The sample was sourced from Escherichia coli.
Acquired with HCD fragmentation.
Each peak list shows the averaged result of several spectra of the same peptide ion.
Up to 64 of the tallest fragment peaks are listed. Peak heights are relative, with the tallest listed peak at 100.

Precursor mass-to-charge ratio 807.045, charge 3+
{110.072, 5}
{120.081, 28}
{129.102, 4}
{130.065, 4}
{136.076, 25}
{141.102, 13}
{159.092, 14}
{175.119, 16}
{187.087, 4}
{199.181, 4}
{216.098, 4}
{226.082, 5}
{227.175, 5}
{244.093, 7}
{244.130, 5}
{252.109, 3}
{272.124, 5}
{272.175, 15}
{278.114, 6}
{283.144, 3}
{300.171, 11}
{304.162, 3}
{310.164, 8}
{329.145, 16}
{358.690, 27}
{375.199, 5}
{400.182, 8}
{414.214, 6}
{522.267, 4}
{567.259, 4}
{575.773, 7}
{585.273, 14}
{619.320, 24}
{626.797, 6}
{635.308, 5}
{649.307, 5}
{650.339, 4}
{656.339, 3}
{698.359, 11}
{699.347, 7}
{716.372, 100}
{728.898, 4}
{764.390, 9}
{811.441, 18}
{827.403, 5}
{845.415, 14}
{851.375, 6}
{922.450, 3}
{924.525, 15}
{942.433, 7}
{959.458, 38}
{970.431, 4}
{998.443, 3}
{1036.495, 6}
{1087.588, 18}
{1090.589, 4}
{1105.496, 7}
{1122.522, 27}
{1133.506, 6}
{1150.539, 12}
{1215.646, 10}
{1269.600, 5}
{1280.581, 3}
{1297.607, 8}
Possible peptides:
- LWNVHNGTNNFYNEPPFAER [firm]
Mods: none; Elemental formula: C110H151N31O32; Theoretical neutral mass: 2418.1141 Da; Bond coverage: 16 of 19
Assigned peaks: y1+ at 175.12 | y2+ at 304.16 | y3+ at 375.20 | y4+ at 522.27 | y5+ at 619.32 | y5++ at 310.16 | y6+ at 716.37 | y6++ at 358.69 | y7+ at 845.42 | y8+ at 959.46 | y9+ at 1122.52 | y10+ at 1269.60 | b2+ at 300.17 | b3+ at 414.21 | b5+ at 650.34 | b6+ at 764.39 | b8+ at 922.45 | b9+ at 1036.50 | b10+ at 1150.54 | b10++ at 575.77 | b11+ at 1297.61 | b11++ at 649.31 | y6-H2O+ at 698.36 | y6-NH3+ at 699.35 | y7-H2O+ at 827.40 | y8-NH3+ at 942.43 | y9-NH3+ at 1105.50 | b10-NH3+ at 1133.51 | b10-NH3++ at 567.26 | b11-NH3+ at 1280.58 | a2+ at 272.18 | int(TN) at 216.10 | int(NE-H2O) at 226.08 | int(NE) at 244.09 | int(HN) at 252.11 | int(YN) at 278.11 | immonium H at 110.07 | immonium F at 120.08 | immonium Y at 136.08 | immonium W at 159.09